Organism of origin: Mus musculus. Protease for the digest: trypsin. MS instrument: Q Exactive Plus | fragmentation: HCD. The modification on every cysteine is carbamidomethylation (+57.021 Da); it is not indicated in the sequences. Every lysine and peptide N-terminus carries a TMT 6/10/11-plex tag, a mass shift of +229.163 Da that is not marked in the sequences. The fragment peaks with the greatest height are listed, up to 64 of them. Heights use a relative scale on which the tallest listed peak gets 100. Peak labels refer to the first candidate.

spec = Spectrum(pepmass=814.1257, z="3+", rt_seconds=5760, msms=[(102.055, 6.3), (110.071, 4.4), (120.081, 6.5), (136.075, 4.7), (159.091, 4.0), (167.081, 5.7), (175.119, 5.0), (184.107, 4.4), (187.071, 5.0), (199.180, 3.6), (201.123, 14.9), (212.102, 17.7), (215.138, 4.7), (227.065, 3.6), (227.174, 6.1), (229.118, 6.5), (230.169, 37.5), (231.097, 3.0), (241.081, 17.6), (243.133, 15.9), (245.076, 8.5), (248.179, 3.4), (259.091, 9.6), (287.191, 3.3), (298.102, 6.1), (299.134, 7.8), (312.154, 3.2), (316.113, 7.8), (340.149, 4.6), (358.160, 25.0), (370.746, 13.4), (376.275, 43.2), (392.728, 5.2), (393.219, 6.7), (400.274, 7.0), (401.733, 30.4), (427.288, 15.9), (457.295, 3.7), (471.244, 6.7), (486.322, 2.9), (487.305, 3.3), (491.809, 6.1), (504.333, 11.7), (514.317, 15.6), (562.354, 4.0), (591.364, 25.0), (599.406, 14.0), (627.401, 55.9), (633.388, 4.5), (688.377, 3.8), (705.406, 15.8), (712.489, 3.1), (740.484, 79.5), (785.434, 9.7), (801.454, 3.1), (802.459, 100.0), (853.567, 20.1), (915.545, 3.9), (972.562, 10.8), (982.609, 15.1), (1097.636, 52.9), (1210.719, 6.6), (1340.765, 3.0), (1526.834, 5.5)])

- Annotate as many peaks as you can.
  immonium E: 102.055
int PN-CO: 184.107
int EG: 187.071
int IL-CO: 199.180
int DI-CO: 201.123
int PN: 212.102
int LE-CO: 215.138
int ED-H2O: 227.065
int IL: 227.174
int DI: 229.118
tag ion: 230.169
int EE-CO: 231.097
int EE-H2O: 241.081
int LE: 243.133
int ED: 245.076
int EE: 259.091
b1: 287.191
int EEG-H2O: 298.102
int PNS: 299.134
int EEG: 316.113
int LED-H2O: 340.149
int LED: 358.160
y1: 376.275
y5-H2O^2: 392.728
y5-NH3^2: 393.219
b2: 400.274
y5^2: 401.733
b3: 457.295
int LLED: 471.244
y2-H2O: 486.322
y2-NH3: 487.305
y2: 504.333
b4: 514.317
y3: 591.364
a5: 599.406
b5: 627.401
y4-NH3: 688.377
y4: 705.406
a6: 712.489
b6: 740.484
y5-NH3: 785.434
y5: 802.459
b7: 853.567
y6: 915.545
y7: 972.562
b8: 982.609
b9: 1097.636
b10: 1210.719

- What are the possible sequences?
  GLGGILLEDIEEGLPNSQK, 0.99

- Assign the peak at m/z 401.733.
  The signal at m/z 401.733 corresponds to y5^2, namely the last 5 residues (PNSQK), charge 2+.

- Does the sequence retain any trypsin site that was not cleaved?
  Missed sites: 0.